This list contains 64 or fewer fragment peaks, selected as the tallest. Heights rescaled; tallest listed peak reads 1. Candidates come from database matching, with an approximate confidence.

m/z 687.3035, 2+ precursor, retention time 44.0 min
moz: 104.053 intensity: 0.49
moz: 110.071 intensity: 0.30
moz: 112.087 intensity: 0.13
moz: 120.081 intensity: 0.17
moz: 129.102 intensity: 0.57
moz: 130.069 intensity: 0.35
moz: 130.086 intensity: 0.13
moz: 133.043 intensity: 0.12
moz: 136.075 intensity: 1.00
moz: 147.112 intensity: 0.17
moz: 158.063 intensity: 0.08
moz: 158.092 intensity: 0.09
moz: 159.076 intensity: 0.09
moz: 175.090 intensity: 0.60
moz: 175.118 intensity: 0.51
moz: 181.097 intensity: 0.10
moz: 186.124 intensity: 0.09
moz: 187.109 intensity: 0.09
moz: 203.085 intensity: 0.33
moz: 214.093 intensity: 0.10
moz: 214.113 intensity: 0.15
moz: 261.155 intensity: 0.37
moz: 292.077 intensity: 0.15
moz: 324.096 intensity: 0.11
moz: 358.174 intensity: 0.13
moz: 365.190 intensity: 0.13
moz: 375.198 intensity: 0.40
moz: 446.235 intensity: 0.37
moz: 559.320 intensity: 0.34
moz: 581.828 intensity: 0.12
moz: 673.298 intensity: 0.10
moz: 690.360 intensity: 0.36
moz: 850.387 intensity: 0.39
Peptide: MATGYC(cam)MLANGGK
Assignment confidence: high, 99%
Theoretical neutral mass: 1372.5938 Da | Explained intensity: 72% | Cleavages seen: 8 of 12 | Measured neutral mass: 1372.592 Da | Order not fixed by the main ion series: M1-A2, T3-Y5
Interpreted peaks:
136.075: immonium Y
175.090: a(2)
129.102: y(1)-H2O
104.053: immonium M
375.198: y(4)
850.387: y(8)
446.235: y(5)
261.155: y(3)
690.360: y(7)
559.320: y(6)
203.085: b(2)
147.112: y(1)
292.077: int C(cam)M
130.086: y(1)-NH3
358.174: y(4)-NH3
133.043: immonium C(cam)
159.076: int TG
186.124: y(2)-H2O
187.109: y(2)-NH3

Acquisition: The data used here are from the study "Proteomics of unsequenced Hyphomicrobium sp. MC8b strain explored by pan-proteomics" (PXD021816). The sample was obtained from Hyphomicrobium sp. MC8b. Recorded for this sample: strain: MC8b; material: cells; medium: mineral minimal medium; time: exponential phase; genome: PRJEB40967. Enzyme: trypsin. The mass spectrometer used for acquisition was Q Exactive HF.